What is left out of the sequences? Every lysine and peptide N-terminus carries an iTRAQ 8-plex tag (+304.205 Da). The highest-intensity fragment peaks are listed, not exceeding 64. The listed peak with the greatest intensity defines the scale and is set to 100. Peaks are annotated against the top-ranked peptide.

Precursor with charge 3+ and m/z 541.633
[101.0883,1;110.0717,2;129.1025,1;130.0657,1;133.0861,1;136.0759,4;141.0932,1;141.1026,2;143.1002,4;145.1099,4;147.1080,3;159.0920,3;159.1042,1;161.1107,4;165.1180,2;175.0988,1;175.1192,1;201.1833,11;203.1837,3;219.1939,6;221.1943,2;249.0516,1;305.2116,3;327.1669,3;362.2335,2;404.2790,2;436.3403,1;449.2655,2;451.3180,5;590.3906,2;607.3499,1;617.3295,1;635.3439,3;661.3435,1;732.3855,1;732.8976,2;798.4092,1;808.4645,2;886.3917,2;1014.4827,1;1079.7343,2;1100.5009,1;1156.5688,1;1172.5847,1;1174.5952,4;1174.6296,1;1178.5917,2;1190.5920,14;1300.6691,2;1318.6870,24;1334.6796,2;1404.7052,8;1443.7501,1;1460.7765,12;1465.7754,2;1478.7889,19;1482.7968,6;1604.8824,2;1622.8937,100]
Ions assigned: Y immonium 136.0759 | W immonium 159.0920 | cleaved tag 305.2116 | b1 362.2335 | b2 449.2655 | y1 451.3180 | y2-NH3 590.3906 | a3 607.3499 | b3-H2O 617.3295 | b3 635.3439 | b4 798.4092 | y4-NH3 808.4645 | b7 1172.5847 | y6 1174.6296 | precursor 1622.8937
Ranking:
1) GSWYSMRK: 0.90
Elemental formula: C59[13C]14H115N19[15N]2O18S
Theoretical neutral mass: 1621.8860 Da
Explained intensity: 44%
Cleavages seen: 5 of 7
Protein: Fibrinogen beta chain (FGB, P02675)
Protein's organism: Homo sapiens
Neutral mass: 1621.877 Da
Stretches of unproven order: S5-R7

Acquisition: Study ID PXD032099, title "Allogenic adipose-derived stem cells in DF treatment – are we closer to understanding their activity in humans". The sample analysed here came from Homo sapiens. Enzymatic digestion was performed using trypsin. Acquisition was done on Q Exactive. Multiply charged fragments may be listed at their singly charged m/z, since the data were charge-deconvoluted.